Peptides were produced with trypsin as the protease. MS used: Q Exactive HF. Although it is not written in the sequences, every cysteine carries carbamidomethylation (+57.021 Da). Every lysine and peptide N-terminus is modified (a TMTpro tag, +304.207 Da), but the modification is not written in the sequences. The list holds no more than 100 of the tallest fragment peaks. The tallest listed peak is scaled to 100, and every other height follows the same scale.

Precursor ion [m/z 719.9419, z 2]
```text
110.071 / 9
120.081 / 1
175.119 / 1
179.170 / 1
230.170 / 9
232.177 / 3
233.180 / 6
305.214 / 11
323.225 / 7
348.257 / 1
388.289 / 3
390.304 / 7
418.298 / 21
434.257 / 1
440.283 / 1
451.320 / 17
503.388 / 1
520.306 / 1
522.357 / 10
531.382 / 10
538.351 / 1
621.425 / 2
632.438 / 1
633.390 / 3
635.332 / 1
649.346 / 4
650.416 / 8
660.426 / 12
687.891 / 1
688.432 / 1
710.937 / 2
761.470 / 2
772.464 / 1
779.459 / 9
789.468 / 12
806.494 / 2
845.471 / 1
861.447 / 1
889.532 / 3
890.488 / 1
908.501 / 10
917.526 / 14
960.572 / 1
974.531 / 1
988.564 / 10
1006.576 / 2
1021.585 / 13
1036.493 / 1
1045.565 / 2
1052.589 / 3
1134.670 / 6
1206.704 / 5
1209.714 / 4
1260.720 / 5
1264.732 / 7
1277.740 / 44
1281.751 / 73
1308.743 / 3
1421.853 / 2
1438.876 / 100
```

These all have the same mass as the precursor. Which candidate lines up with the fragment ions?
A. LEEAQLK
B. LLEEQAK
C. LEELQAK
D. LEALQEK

The answer is B, LLEEQAK. Matches among the b and y ions: 4 for A, 12 for B, 8 for C and 4 for D.

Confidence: 0.95
Other possibilities: LIEEQAK [0.05]
Fragment annotation under the best match: {"451.320": "y1 +K", "522.357": "y2 +A", "650.416": "y3 +Q", "779.459": "y4 +E", "908.501": "y5 +E", "1021.585": "y6 +L", "418.298": "b1 +L", "531.382": "b2 +L", "660.426": "b3 +E", "789.468": "b4 +E", "917.526": "b5 +Q", "988.564": "b6 +A", "633.390": "y3-NH3", "890.488": "y5-H2O", "390.304": "a1", "503.388": "a2", "761.470": "a4", "889.532": "a5", "960.572": "a6", "710.937": "prec-H2O^2", "1438.876": "prec", "305.214": "intact tag"}